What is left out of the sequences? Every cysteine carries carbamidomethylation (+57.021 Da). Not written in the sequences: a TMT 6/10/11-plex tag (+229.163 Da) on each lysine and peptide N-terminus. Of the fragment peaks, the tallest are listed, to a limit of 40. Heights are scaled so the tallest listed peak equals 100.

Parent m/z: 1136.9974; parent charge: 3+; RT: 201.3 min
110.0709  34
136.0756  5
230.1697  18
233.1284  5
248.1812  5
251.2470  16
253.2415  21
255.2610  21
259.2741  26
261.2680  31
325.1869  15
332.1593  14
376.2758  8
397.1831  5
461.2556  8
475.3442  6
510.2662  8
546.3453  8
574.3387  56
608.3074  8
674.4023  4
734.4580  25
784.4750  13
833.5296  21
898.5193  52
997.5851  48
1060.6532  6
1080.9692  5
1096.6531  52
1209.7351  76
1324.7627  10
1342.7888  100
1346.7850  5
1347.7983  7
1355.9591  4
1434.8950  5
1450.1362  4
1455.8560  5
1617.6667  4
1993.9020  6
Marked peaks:
y11: 1342.7888
b10: 1209.7351
b4: 574.3387
b9: 1096.6531
b7: 898.5193
b8: 997.5851
Imm-H: 110.0709
y5: 734.4580
y6: 833.5296
whole tag: 230.1697
internal PLN: 325.1869
internal PYA: 332.1593
b6: 784.4750
y11-H2O: 1324.7627
internal PYAIY: 608.3074
internal PGQNL: 510.2662
b3: 461.2556
y1: 376.2758
a4: 546.3453
b11 iso1: 1347.7983
y8: 1060.6532
y2: 475.3442
y12: 1455.8560
b11: 1346.7850
Imm-Y: 136.0756
internal PGQN: 397.1831
Interpretation: GSSIPLNVVLHPYAIYIPGQNLVGTTVK (high)
Modified residues: only the fixed ones
Monoisotopic mass: 3407.9586 Da
Error: +3.4 ppm
Matched intensity: 79%
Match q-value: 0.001

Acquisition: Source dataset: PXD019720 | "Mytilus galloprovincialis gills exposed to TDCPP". Species: Mytilus galloprovincialis. Sample conditions: run type: fraction series; material: gills; mixed conditions: control, solvent control (acetone) and TDCPP 10 µg/L at 7 and 28 days; extract: high pH reversed-phase peptide fraction; fraction: fraction 8. Proteolysis: trypsin. The mass spectrometer used for acquisition was LTQ Orbitrap Elite.